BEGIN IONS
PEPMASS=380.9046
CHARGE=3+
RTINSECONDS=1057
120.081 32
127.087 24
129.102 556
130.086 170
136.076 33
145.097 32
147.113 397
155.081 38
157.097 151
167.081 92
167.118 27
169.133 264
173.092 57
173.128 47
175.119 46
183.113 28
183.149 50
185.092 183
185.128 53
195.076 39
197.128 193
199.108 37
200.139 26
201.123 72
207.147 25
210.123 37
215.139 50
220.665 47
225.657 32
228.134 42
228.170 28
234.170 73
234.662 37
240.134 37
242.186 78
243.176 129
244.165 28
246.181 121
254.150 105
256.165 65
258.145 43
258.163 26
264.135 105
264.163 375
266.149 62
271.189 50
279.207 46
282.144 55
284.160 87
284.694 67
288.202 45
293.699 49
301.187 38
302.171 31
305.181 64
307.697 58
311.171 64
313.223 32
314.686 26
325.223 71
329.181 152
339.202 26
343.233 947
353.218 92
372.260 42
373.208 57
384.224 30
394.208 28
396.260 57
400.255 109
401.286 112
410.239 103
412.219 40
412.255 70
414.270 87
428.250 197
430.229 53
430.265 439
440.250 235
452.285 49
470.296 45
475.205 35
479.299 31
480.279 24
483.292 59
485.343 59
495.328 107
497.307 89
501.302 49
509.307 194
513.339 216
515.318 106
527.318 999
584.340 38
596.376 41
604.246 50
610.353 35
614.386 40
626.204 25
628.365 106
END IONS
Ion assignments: 147.11 -> y1 +K; 246.18 -> y2 +V; 343.23 -> y3 +P; 430.27 -> y4 +S; 527.32 -> y5 +P; 264.16 -> y5(2+); 628.37 -> y6 +T; 314.69 -> y6(2+); 242.19 -> b2 +LK; 313.22 -> b3 +A; 414.27 -> b4 +T; 513.34 -> b5 +V; 614.39 -> b6 +T; 307.70 -> b6(2+); 129.10 -> y1-18; 130.09 -> y1-17; 228.17 -> y2-18; 325.22 -> y3-18; 412.26 -> y4-18; 509.31 -> y5-18; 610.35 -> y6-18; 396.26 -> b4-18; 495.33 -> b5-18; 596.38 -> b6-18; 485.34 -> a5; 145.10 -> internal AT-28; 155.08 -> internal AT-18; 157.10 -> internal PS-28; 167.08 -> internal PS-18; 169.13 -> internal PV-28; 173.09 -> internal AT; 173.13 -> internal TV-28; 183.11 -> internal TV-18; 185.09 -> internal PS; 197.13 -> internal PV; 199.11 -> internal TP; 200.14 -> internal KA; 201.12 -> internal TV; 264.14 -> internal PSP-18; 266.15 -> internal SPV-18; 282.14 -> internal PSP; 284.16 -> internal SPV; 301.19 -> internal KAT; 302.17 -> internal TVT; 373.21 -> internal ATVT; 400.26 -> internal KATV
Top hit: LKATVTPSPVK [0.99]
Mods: none | Formula: C52H93N13O15 | Calculated monoisotopic mass: 1139.6914 Da | Backbone bonds with an ion: 9 of 10 | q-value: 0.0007 | Protein match: Nuclear ubiquitous casein and cyclin-dependent kinase substrate 1 (NUCKS1, Q9H1E3) | Location: 174-184 | Species: Homo sapiens | Observed mass: 1139.692 Da | Order taken from the database: L1-K2

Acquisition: The sample was obtained from Homo sapiens. Sample conditions: material: right atrium biopsy; clinical group: mitral valve regurgitation; fraction: 1. Digestion was done with trypsin. Note that the data were acquired on Q Exactive with HCD fragmentation.